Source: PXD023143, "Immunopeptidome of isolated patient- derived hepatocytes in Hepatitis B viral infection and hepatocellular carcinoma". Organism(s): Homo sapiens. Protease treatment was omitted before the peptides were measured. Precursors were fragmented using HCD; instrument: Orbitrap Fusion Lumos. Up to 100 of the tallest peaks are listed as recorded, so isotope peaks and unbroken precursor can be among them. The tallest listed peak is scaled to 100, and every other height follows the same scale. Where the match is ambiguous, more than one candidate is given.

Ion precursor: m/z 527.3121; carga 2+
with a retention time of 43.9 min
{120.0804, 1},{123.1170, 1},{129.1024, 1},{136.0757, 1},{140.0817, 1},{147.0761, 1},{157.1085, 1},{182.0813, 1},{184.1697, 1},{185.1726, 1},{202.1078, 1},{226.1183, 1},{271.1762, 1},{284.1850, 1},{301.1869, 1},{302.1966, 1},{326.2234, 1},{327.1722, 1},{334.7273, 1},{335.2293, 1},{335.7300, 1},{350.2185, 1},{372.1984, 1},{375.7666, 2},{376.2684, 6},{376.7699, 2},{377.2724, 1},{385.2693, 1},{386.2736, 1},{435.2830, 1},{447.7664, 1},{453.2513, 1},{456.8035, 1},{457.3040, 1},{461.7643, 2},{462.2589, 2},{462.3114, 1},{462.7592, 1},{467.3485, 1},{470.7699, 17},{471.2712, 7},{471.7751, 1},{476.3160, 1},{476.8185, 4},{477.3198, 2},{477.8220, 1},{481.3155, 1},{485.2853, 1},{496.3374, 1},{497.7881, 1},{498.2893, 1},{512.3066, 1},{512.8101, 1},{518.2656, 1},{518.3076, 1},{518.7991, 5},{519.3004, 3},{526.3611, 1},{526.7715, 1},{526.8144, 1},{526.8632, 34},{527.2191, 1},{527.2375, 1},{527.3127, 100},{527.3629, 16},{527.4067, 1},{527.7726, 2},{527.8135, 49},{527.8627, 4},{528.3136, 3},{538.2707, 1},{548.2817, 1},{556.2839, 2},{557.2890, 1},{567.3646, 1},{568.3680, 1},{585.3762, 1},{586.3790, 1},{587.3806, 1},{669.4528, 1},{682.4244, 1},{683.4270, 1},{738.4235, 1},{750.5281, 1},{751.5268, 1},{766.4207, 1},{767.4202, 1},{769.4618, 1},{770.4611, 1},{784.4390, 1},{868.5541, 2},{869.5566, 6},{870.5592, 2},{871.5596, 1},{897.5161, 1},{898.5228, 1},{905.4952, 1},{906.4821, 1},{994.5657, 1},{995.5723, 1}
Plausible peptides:
#1 RQSPSPLRL: 99%
PTMs: none
Elemental formula: C45H80N16O13
Mass error: +0.5 ppm
Source protein: PDZ and LIM domain protein 2 (PDLIM2, Q96JY6)
Location: 70-78
Measured neutral mass: 1052.610 Da
Residues the ladder does not order: none
Marked peaks: 271.1762 [y2-NH3] | 284.1850 [y5-H2O^2+] | 327.1722 [b6^2+] | 372.1984 [b3] | 453.2513 [b8-NH3^2+] | 461.7643 [b8^2+] | 481.3155 [y4-NH3] | 518.3076 [precursor-H2O^2+] | 518.7991 [precursor-NH3^2+] | 519.3004 [precursor-NH3^2+ 13C] | 527.3127 [precursor^2+] | 538.2707 [b5-H2O] | 556.2839 [b5] | 557.2890 [b5 13C] | 567.3646 [y5-H2O] | 585.3762 [y5] | 682.4244 [y6] | 683.4270 [y6 13C] | 738.4235 [a7] | 766.4207 [b7] | 767.4202 [b7 13C] | 769.4618 [y7] | 770.4611 [y7 13C] | 897.5161 [y8] | 898.5228 [y8 13C] | 905.4952 [b8-NH3]